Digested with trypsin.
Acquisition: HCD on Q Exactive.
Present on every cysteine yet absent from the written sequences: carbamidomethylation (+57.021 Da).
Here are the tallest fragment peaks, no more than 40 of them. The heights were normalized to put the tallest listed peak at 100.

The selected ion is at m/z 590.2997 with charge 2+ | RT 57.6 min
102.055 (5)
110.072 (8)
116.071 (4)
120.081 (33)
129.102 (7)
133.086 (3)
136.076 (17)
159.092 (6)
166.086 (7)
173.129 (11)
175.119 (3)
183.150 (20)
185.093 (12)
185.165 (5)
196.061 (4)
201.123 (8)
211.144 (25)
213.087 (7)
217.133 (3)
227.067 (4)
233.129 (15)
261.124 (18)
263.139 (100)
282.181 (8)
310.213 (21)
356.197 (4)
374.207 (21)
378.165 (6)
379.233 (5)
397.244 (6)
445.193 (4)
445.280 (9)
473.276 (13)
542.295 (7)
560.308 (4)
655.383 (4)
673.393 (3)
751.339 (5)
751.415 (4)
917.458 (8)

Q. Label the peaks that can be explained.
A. 102.055 is Imm-E; 120.081 is Imm-F; 136.076 is Imm-Y; 166.086 is y1; 173.129 is int SI-CO; 183.150 is int PI-CO; 185.093 is int DP-CO; 201.123 is int SI; 211.144 is int PI; 213.087 is int DP; 233.129 is a2; 261.124 is b2; 263.139 is y2; 310.213 is int PIV; 356.197 is b3-H2O; 374.207 is b3; 378.165 is y3; 397.244 is int PIVS; 445.193 is int SIED; 445.280 is a4; 473.276 is b4; 542.295 is b5-H2O; 560.308 is b5; 655.383 is b6-H2O; 673.393 is b6; 917.458 is b8

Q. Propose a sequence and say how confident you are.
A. YPIVSIEDPF
Assignment confidence: 99%
Other possibilities: n/a

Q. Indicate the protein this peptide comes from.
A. Enolase 1 (ENO1, P00924, Saccharomyces cerevisiae), residues 290 to 299 (not unique: other genes encoding it, 3).

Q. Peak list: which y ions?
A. y1, y2 and y3.

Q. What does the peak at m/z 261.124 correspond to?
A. m/z 261.124, ion b2, the first 2 residues (YP), charge 1+.

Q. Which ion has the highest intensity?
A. At m/z 263.139 the ion is y2, which denotes the last 2 residues (PF), charge 1+.